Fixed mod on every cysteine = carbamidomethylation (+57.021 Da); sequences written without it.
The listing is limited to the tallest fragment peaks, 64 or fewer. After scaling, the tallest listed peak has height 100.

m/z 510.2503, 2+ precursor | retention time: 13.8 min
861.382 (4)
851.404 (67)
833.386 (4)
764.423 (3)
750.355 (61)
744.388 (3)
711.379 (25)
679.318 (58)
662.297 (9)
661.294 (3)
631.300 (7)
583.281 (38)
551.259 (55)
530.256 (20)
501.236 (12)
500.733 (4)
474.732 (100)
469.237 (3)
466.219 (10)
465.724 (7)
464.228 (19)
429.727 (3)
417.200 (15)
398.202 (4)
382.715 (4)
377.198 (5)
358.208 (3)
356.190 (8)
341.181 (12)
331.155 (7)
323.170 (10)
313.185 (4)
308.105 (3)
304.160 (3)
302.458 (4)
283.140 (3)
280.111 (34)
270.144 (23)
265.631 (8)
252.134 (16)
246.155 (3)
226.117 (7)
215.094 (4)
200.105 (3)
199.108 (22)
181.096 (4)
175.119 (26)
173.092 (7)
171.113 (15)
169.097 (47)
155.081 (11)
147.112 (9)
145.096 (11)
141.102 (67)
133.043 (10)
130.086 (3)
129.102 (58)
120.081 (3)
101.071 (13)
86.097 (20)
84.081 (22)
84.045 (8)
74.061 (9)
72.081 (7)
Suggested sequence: APTAQSSMAR
Conf.: 0.99
Modifications: none | Precursor error: -0.5 ppm | Matched intensity: 68% | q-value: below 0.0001 | Protein match: Polyadenylate-binding protein (100113726, A0A7M7J6Q0) | Protein positions: 463-472
Interpreted peaks: Imm-T = 74.06 | Imm-Q-NH3 = 84.05 | Imm-Q = 101.07 | a2 = 141.10 | internal TA-CO = 145.10 | internal TA-H2O = 155.08 | b2 = 169.10 | internal PT-CO = 171.11 | internal TA = 173.09 | y1 = 175.12 | internal PT-H2O = 181.10 | internal PT = 199.11 | y2 = 246.16 | b3-H2O = 252.13 | b3 = 270.14 | a4 = 313.19 | b4-H2O = 323.17 | y6-H2O^2 = 331.16 | b4 = 341.18 | y3 = 377.20 | internal PTAQ = 398.20 | y8-H2O^2 = 417.20 | y4 = 464.23 | y9-H2O^2 = 465.72 | y9-NH3^2 = 466.22 | b5 = 469.24 | y9^2 = 474.73 | y5 = 551.26 | y6-NH3 = 662.30 | y6 = 679.32 | y7 = 750.36 | y8-H2O = 833.39 | y8 = 851.40

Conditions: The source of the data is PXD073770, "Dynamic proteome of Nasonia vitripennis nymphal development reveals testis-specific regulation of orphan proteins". The biological material was derived from Nasonia vitripennis. The proteins underwent trypsin digestion. Instrument of acquisition: Q Exactive HF.